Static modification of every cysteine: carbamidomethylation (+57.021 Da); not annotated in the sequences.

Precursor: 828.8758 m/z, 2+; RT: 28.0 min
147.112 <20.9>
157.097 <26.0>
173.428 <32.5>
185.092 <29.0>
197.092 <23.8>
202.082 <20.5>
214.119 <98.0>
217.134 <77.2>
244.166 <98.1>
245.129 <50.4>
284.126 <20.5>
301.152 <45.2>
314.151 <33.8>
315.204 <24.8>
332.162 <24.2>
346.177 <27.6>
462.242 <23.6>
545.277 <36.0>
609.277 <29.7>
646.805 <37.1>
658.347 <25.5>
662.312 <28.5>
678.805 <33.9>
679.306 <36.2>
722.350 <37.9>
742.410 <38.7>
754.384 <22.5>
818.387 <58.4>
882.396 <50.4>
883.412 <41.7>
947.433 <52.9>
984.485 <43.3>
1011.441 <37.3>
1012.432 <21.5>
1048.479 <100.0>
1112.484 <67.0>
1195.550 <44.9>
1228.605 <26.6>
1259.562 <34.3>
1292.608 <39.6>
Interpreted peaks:
147.112 → y1 +K
244.166 → y2 +P
315.204 → y3 +A
462.242 → y4 +M(+15.99)
609.277 → y5 +M(+15.99)
722.350 → y6 +L
882.396 → y7 +C
1011.441 → y8 +E
1112.484 → y9 +T
1259.562 → y10 +F
678.805 → y11²⁺ +P
214.119 → b2 +VN
301.152 → b3 +S
545.277 → b5 +PF
1048.479 → b9
947.433 → y8-CH4SO
1195.550 → y10-CH4SO
1292.608 → y11-CH4SO
646.805 → y11-CH4SO²⁺
197.092 → b2-NH3
284.126 → b3-NH3
157.097 → internal SP-CO
185.092 → internal SP
202.082 → internal NS
217.134 → internal PF-CO
245.129 → internal PF
314.151 → internal SPF-H2O
332.162 → internal SPF
346.177 → internal PFT
679.306 → y11²⁺ 13C
Rank 1: VNSPFTECLM(+15.99)M(+15.99)APK - 99%
Monoisotopic mass: 1655.7357 Da; Error: +0.8 ppm; Cleavages seen: 12 of 13; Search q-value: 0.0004; Protein's organism: Fusobacterium nucleatum; Neutral mass: 1655.737 Da

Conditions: This one is from Fusobacterium nucleatum subsp. nucleatum ATCC 23726. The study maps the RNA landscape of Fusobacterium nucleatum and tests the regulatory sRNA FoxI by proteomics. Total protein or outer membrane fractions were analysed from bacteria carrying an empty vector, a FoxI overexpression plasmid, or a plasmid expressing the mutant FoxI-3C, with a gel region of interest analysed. Recorded for this sample: strain: ATCC 23726. Proteins were digested with trypsin. For these measurements the instrument was Orbitrap Fusion and fragmentation was done by HCD.